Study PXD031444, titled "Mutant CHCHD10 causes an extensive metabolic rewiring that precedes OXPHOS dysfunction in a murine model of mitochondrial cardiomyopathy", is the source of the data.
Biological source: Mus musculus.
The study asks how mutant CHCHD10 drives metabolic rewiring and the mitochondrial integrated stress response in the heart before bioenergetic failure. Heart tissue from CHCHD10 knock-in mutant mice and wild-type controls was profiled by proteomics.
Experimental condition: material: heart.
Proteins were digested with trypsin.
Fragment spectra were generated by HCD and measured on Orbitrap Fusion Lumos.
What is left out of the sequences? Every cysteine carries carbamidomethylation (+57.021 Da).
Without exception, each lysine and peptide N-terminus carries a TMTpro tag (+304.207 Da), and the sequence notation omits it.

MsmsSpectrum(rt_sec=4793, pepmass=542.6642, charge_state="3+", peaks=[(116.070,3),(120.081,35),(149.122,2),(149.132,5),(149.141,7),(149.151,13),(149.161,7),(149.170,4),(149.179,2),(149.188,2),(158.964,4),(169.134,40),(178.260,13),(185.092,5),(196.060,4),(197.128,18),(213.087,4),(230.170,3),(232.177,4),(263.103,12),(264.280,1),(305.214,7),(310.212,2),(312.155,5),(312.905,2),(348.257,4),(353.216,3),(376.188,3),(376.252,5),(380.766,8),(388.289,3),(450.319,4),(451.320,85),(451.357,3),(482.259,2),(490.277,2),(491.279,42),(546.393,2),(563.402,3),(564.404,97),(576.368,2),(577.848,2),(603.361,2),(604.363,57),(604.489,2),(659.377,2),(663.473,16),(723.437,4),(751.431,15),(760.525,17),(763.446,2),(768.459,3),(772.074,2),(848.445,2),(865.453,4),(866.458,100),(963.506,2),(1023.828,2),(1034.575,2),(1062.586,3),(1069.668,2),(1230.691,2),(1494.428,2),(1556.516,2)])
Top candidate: ADLFDPVIK
Confidence: almost certain, 99%
Modifications: only the fixed ones; Mass error: +1.4 ppm; Explained intensity: 82%; Protein match: Creatine kinase S-type, mitochondrial (Ckmt2, Q6P8J7); Observed mass: 1624.971 Da; Termini: one end was not made by the enzyme; Order not shown by the fragments: none
Annotated peaks: 451.320 is y1 | 564.404 is y2 | 663.473 is y3 | 760.525 is y4 | 380.766 is y4^2 | 376.252 is b1 | 491.279 is b2 | 604.363 is b3 | 751.431 is b4 | 866.458 is b5 | 963.506 is b6 | 1062.586 is b7 | 546.393 is y2-H2O | 848.445 is b5-H2O | 348.257 is a1 | 576.368 is a3 | 723.437 is a4 | 169.134 is int PV-CO | 185.092 is int DP-CO | 197.128 is int PV | 213.087 is int DP | 263.103 is int FD | 310.212 is int PVI | 312.155 is int DPV | 376.188 is int DLF | 120.081 is Imm-F | 305.214 is whole tag